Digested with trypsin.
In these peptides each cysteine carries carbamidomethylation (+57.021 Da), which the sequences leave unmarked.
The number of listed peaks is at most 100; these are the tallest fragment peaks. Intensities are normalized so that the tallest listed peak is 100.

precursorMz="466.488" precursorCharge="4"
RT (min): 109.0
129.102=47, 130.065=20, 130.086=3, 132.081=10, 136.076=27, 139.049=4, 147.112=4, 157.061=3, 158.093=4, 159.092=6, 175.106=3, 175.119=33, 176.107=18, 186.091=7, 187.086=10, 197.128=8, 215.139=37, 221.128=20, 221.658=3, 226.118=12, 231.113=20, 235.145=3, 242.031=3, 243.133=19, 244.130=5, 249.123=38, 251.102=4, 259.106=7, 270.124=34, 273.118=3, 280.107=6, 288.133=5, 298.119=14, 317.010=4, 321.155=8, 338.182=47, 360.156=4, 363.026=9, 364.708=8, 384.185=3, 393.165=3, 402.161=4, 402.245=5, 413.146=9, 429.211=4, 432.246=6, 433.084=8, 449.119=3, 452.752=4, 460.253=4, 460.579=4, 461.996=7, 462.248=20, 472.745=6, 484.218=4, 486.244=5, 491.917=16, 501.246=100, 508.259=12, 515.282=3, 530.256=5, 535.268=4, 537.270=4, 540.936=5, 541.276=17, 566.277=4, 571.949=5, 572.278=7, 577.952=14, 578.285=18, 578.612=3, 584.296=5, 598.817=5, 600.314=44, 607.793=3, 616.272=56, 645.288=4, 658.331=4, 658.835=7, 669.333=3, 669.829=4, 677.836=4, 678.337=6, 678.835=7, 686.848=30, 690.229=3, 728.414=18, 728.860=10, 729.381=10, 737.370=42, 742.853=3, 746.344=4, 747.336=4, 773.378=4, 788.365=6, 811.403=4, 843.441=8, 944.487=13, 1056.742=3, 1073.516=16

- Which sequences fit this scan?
  IEFTGNKETDKVYYR - high

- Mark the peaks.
  136.076 = immonium Y; 158.093 = y1-NH3; 175.119 = y1; 215.139 = a2; 221.128 = internal-FT-CO; 231.113 = internal-FT-H2O; 243.133 = b2; 244.130 = internal-DK; 249.123 = internal-FT; 273.118 = internal-TGN; 321.155 = y2-NH3; 338.182 = y2; 364.708 = y5^2+; 429.211 = internal-GNKE; 472.745 = y7^2+; 484.218 = y3-NH3; 491.917 = y12^3+; 501.246 = y3; 530.256 = b5-H2O; 537.270 = y8^2+; 540.936 = y13^3+; 600.314 = y4; 645.288 = b6-NH3; 658.331 = y10^2+; 677.836 = y11-H2O^2+; 678.337 = y11-NH3^2+; 678.835 = y11-NH3^2+ M+1; 686.848 = y11^2+; 728.414 = y5; 728.860 = y12-NH3^2+; 737.370 = y12^2+; 773.378 = b7-NH3; 843.441 = y6; 944.487 = y7; 1073.516 = y8

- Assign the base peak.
  The peak at m/z 501.246 is assigned to y3, which represents the last 3 residues (YYR), charge 1+.